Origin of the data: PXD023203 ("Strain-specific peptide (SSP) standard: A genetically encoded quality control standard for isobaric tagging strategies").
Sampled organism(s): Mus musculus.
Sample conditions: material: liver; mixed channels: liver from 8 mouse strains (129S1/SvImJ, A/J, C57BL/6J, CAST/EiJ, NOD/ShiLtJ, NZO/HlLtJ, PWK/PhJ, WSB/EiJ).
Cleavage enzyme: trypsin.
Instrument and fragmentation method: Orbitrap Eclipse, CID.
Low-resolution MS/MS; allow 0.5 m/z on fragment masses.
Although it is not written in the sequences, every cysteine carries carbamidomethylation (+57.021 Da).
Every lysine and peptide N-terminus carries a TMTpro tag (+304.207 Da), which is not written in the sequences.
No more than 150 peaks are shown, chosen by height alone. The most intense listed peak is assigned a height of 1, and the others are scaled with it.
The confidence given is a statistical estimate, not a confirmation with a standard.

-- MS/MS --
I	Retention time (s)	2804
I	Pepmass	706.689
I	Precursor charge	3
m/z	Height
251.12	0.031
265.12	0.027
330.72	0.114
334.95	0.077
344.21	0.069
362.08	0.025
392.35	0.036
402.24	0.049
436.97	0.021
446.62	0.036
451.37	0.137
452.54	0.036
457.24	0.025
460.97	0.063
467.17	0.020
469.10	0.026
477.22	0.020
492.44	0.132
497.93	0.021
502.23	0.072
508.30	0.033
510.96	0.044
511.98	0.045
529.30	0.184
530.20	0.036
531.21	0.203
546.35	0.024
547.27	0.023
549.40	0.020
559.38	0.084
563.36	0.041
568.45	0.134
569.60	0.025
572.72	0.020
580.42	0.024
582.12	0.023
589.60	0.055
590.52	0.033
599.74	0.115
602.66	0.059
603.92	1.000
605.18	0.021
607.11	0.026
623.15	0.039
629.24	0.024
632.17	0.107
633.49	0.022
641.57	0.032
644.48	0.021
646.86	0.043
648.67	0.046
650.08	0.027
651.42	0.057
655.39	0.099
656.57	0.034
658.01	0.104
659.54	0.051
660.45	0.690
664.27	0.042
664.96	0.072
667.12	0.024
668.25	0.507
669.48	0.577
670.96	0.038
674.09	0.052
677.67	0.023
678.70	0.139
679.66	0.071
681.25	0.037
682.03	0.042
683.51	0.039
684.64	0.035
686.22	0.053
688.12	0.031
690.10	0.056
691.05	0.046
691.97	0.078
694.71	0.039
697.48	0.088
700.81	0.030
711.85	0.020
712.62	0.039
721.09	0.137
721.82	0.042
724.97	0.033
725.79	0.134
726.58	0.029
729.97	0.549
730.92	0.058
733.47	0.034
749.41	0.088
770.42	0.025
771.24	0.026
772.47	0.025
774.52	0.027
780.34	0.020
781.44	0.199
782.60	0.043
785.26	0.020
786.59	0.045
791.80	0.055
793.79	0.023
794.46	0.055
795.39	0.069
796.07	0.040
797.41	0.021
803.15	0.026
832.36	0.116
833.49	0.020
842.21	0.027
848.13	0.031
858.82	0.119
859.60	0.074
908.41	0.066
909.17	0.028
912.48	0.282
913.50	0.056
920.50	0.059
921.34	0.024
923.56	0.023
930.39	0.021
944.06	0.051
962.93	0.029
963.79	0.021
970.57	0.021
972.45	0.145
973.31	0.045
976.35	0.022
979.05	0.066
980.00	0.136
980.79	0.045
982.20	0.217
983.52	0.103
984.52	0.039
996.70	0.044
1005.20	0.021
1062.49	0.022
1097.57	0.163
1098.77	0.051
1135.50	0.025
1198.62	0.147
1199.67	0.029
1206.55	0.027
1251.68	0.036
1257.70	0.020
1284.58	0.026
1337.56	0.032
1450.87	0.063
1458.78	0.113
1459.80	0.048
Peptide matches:
1. SHMPYTNAMIHEVQR (very high, 99%)
Mods: only the fixed ones
Chemical formula: C85[13C]7H145N25[15N]2O26S2
Theoretical neutral mass: 2117.0471 Da
Bond coverage: 11 of 14
Species: Mus musculus
Neutral mass: 2117.045 Da
Residues the ladder does not order: S1-H2, P4-Y5, V13-Q14
Assigned peaks: y3 402.24, y4 531.21, y5 668.25, y6 781.44, y7 912.48, y8 983.52, y8^2+ 492.44, y9 1097.57, y10 1198.62, y10^2+ 599.74, y12 1458.78, y12^2+ 729.97, y13^2+ 795.39, b2 529.30, b3 660.45, b3^2+ 330.72, b5 920.50, b7 1135.50, b7^2+ 568.45, b8 1206.55, b8^2+ 603.92, b9 1337.56, b9^2+ 669.48, b10^2+ 725.79, b12^2+ 858.82, b14^2+ 972.45, y12-H2O^2+ 721.09, b7-H2O^2+ 559.38, b2 iso1 530.20, y6 iso1 782.60, y7 iso1 913.50, b5 iso1 921.34, y8 iso1 984.52, y10 iso1 1199.67, y12 iso1 1459.80